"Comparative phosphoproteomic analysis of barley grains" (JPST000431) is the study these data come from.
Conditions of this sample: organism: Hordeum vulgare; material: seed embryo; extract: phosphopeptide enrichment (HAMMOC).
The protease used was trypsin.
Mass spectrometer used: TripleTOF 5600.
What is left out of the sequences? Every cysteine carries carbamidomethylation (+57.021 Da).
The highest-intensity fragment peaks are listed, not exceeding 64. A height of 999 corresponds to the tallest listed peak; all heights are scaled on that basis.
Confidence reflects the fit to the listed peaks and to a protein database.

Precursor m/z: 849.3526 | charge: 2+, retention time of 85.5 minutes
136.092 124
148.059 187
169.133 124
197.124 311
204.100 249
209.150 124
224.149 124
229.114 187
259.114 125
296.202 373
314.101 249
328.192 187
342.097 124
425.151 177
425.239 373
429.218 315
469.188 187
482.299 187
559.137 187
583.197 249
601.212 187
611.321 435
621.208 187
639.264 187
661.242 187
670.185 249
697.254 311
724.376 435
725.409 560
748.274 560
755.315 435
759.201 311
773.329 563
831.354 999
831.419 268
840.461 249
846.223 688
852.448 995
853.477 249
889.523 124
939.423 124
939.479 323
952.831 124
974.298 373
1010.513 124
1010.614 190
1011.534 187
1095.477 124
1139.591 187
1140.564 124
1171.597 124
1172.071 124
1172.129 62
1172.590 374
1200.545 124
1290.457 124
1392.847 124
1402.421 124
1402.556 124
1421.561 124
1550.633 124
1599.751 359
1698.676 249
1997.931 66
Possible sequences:
1. PVVEWLQSAES[Phospho]DEE: near certain, 98%
PTMs: phosphorylation on S11
Intensity explained: 36%
Bonds covered: 10 of 13
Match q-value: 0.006
Residues the ladder does not order: P1-V2, S11-E13
Peak identities: 148.06 = y1 | 169.13 = a2 | 197.12 = b2 | 296.20 = b3 | 425.24 = b4 | 559.14 = y4 | 611.32 = b5 | 661.24 = y6-H3PO4 | 748.27 = y7-H3PO4 | 759.20 = y6 | 846.22 = y7 | 852.45 = b7 | 939.48 = b8 | 974.30 = y8 | 1010.51 = b9 | 1139.59 = b10 | 1550.63 = b13